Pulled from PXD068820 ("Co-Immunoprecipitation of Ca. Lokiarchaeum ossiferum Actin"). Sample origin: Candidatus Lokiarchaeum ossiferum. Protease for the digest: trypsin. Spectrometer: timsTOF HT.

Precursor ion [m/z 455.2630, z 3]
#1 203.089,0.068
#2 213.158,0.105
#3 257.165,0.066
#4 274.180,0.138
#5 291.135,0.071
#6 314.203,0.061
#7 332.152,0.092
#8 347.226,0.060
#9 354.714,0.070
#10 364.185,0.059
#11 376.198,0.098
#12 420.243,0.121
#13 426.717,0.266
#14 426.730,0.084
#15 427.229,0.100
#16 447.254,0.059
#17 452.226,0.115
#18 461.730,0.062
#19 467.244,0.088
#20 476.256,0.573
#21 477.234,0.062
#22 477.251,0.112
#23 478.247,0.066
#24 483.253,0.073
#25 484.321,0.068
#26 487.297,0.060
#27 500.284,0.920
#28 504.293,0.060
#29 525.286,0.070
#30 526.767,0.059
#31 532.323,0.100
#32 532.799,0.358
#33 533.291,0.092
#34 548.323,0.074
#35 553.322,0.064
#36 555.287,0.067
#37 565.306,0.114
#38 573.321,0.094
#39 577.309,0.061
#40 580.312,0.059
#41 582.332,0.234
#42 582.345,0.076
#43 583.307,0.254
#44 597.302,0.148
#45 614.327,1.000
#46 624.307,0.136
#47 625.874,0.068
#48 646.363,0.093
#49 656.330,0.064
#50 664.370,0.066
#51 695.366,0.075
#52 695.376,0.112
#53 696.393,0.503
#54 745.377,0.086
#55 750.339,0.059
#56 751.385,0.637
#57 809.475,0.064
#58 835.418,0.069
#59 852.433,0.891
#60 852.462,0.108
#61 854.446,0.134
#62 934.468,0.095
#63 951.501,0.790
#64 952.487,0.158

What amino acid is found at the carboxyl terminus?
Arginine, written R.

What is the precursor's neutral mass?
The expression (m/z − 1.00728) × 3 evaluates to 1362.767 Da.

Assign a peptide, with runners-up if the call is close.
SIVIVTHNPEVR [99%]

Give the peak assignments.
- 213.158: internal IV
- 257.165: y(2)-NH3
- 376.198: y(6)++
- 426.717: y(7)++
- 452.226: internal VTHN
- 467.244: y(8)-H2O++
- 476.256: y(8)++
- 483.253: y(4)-NH3
- 500.284: y(4)
- 532.799: y(9)++
- 573.321: y(10)-H2O++
- 582.332: y(10)++
- 597.302: y(5)-NH3
- 614.327: y(5)
- 751.385: y(6)
- 835.418: y(7)-NH3
- 852.433: y(7)
- 934.468: y(8)-NH3
- 951.501: y(8)